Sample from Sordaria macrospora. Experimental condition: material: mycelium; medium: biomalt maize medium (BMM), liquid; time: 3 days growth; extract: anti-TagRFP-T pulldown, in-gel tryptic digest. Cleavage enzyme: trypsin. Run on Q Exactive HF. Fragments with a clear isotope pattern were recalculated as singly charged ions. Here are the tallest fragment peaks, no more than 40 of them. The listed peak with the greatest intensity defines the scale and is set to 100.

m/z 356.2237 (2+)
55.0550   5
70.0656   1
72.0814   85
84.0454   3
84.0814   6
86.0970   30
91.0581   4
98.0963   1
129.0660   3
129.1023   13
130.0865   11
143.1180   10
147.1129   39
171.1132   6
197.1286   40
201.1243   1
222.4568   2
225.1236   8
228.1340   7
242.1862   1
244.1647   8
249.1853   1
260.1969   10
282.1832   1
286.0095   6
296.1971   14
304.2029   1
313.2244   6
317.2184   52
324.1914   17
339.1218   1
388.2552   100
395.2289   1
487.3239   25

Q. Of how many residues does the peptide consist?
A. 7 residues long.

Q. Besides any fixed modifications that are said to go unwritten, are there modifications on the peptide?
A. Yes: cyclisation to pyroglutamate on the N-terminus.

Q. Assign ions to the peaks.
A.
| m/z | ion |
|---|---|
| 72.0814 | immonium V |
| 84.0454 | a(1)+ |
| 84.0814 | immonium K-NH3 |
| 86.0970 | immonium L/I |
| 129.0660 | internal-AG |
| 129.1023 | y(1)-H2O+ |
| 130.0865 | y(1)-NH3+ |
| 143.1180 | internal-VA-CO |
| 147.1129 | y(1)+ |
| 171.1132 | internal-VA |
| 197.1286 | a(2)+ |
| 225.1236 | b(2)+ |
| 228.1340 | internal-VAG |
| 242.1862 | y(2)-H2O+ |
| 244.1647 | y(5)++ |
| 260.1969 | y(2)+ |
| 296.1971 | a(3)+ |
| 317.2184 | y(3)+ |
| 324.1914 | b(3)+ |
| 388.2552 | y(4)+ |
| 395.2289 | b(4)+ |
| 487.3239 | y(5)+ |

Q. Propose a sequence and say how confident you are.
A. [Gln->pyro-Glu]-QLVAGLK
Estimated confidence: 99%

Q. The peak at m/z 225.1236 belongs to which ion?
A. m/z 225.1236 corresponds to b(2)+, i.e. the first 2 residues (QL), charge 1+.

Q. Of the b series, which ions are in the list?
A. b2, b3 and b4.

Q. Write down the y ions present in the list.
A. y1, y2, y3, y4 and y5.